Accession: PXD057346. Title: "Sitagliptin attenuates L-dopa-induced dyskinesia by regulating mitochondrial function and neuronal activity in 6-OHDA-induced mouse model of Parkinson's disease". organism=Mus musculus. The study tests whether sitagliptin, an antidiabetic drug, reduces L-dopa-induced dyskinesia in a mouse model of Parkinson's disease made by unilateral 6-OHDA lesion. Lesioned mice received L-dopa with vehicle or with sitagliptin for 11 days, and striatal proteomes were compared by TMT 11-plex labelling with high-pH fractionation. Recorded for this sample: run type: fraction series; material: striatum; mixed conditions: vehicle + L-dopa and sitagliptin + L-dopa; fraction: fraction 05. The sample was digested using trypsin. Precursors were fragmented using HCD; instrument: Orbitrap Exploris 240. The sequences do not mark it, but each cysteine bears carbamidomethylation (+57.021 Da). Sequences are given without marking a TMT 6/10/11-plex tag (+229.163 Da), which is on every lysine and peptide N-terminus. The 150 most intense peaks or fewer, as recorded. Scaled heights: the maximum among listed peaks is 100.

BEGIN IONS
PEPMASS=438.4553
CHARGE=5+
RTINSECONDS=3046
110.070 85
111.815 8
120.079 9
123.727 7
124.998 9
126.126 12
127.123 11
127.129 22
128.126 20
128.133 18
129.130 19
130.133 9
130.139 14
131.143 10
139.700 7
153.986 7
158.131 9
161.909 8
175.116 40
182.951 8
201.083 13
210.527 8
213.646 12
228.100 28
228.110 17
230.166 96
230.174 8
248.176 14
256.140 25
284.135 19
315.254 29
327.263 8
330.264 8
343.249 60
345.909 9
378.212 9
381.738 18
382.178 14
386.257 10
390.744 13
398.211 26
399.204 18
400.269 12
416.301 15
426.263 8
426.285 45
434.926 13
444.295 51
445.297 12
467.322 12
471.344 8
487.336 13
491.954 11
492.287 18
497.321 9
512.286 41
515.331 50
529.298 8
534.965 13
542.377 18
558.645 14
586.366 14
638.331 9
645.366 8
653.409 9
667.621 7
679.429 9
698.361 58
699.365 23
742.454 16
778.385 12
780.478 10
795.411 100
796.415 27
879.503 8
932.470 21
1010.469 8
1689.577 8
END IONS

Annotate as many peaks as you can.
y_6 795.411, whole tag 230.166, immonium H 110.070, b_1 343.249, y_5 698.361, b_2 444.295, b_3 515.331, b_2-H2O 426.285, y_4 512.286, y_1 175.116, a_1 315.254, y_6 iso1 796.415, y_6²⁺ 398.211, internal PW-CO 256.140, y_5 iso1 699.365, reporter ion 127.129, y_7 932.470, reporter ion 128.126, internal PW 284.135, reporter ion 129.130, y_3 399.204, internal ALK 542.377, reporter ion 128.133, y_10³⁺ iso1 492.287, a_2 416.301, reporter ion 130.139, y_3-NH3 382.178, b_4 586.366, y_12³⁺ 558.645, internal AE 201.083, y_11³⁺ 534.965, a_3 487.336, y_6-NH3 778.385, reporter ion 126.126, b_2 iso1 445.297, y_10³⁺ 491.954, reporter ion 127.123, reporter ion 131.143, reporter ion 130.133, b_3-H2O 497.321, internal LK 471.344, y_8²⁺ 645.366

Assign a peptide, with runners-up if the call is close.
ITAAEALKHPWISHR
Conf.: 99%

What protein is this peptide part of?
Calcium/calmodulin-dependent protein kinase type II subunit alpha (Camk2a, P11798), residues 260 to 274.

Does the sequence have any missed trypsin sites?
1 found, after K8.